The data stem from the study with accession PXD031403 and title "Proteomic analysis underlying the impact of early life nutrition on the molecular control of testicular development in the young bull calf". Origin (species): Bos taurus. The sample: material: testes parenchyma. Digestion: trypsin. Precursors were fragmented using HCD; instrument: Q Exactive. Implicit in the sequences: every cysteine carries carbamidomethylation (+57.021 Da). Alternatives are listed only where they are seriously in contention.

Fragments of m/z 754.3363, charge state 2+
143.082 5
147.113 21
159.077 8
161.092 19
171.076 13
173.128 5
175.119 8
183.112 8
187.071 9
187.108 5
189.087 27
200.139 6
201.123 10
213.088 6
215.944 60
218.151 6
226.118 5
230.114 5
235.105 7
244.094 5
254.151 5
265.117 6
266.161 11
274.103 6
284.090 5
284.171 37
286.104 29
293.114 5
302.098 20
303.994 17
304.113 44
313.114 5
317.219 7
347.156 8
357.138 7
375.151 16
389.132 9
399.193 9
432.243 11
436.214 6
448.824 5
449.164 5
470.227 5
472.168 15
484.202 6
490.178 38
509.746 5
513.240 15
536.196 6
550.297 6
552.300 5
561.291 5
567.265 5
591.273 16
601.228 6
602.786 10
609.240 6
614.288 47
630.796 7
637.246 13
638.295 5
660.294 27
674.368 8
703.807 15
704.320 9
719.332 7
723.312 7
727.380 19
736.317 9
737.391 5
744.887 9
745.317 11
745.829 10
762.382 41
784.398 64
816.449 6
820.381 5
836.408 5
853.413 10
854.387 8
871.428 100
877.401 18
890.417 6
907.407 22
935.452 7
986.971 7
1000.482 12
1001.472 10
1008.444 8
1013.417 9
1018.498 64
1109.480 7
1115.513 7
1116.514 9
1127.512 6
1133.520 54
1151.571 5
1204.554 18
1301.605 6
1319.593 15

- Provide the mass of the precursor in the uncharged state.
  The value is 1506.658 Da, the product of (m/z − 1.00728) and 2.

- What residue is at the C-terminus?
  Residue: lysine (K).

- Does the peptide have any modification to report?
  No modification to report.

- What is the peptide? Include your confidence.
  TSDADFSGITNDHK, probability 0.99

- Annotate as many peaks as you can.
  147.113 y1 | 159.077 internal-DA-CO | 161.092 a2 | 171.076 b2-H2O | 187.071 internal-DA | 189.087 b2 | 266.161 y2-H2O | 274.103 internal-SDA | 284.171 y2 | 286.104 b3-H2O | 302.098 internal-DAD | 304.113 b3 | 347.156 a4 | 357.138 b4-H2O | 375.151 b4 | 389.132 internal-SDAD | 399.193 y3 | 436.214 y8^2 | 449.164 internal-DADF | 472.168 b5-H2O | 490.178 b5 | 509.746 y9^2 | 513.240 y4 | 567.265 y10^2 | 602.786 y11^2 | 614.288 y5 | 637.246 b6 | 660.294 y12^2 | 703.807 y13^2 | 727.380 y6 | 745.317 parent-H2O^2 | 745.829 parent-NH3^2 | 784.398 y7 | 853.413 y8-H2O | 854.387 y8-NH3 | 871.428 y8 | 1000.482 y9-H2O | 1001.472 y9-NH3 | 1018.498 y9 | 1109.480 b11 | 1115.513 y10-H2O | 1116.514 y10-NH3 | 1133.520 y10 | 1204.554 y11 | 1319.593 y12